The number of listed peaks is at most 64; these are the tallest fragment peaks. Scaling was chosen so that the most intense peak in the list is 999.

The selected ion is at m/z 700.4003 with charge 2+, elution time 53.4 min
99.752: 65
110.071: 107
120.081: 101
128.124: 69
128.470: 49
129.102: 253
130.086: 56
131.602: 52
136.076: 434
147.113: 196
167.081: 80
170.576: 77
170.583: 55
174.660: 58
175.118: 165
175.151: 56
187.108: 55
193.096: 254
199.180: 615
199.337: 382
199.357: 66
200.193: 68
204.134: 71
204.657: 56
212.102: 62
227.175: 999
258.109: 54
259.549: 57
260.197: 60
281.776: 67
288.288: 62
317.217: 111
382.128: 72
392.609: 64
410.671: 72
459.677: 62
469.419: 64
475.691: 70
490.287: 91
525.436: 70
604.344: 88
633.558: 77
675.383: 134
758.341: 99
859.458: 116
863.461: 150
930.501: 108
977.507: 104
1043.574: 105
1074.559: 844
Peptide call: ILVPNSTAGMVIGK
Estimated confidence: 99%
Mods: none | Chemical formula: C62H110N16O18S | Precursor error: -3.2 ppm | Bond coverage: 9 of 13 | Observed mass: 1398.786 Da | Residues the ladder does not order: S6-T7, G9-V11
Peak assignments:
99.752: 65 [?]
110.071: 107 [?]
120.081: 101 [?]
128.124: 69 [?]
128.470: 49 [?]
129.102: 253 [y1-18]
130.086: 56 [y1-17]
131.602: 52 [?]
136.076: 434 [?]
147.113: 196 [y1]
167.081: 80 [?]
170.576: 77 [?]
170.583: 55 [?]
174.660: 58 [?]
175.118: 165 [?]
175.151: 56 [?]
187.108: 55 [y2-17]
193.096: 254 [?]
199.180: 615 [a2]
199.337: 382 [?]
199.357: 66 [?]
200.193: 68 [?]
204.134: 71 [y2]
204.657: 56 [?]
212.102: 62 [int(PN)]
227.175: 999 [b2]
258.109: 54 [?]
259.549: 57 [?]
260.197: 60 [?]
281.776: 67 [?]
288.288: 62 [?]
317.217: 111 [y3]
382.128: 72 [?]
392.609: 64 [?]
410.671: 72 [?]
459.677: 62 [?]
469.419: 64 [?]
475.691: 70 [?]
490.287: 91 [?]
525.436: 70 [?]
604.344: 88 [y6]
633.558: 77 [?]
675.383: 134 [y7]
758.341: 99 [?]
859.458: 116 [?]
863.461: 150 [y9]
930.501: 108 [?]
977.507: 104 [y10]
1043.574: 105 [?]
1074.559: 844 [y11]

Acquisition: The sample analysed here came from Schistosoma mansoni. Proteolysis was carried out with trypsin. Analysis was carried out on Q Exactive HF.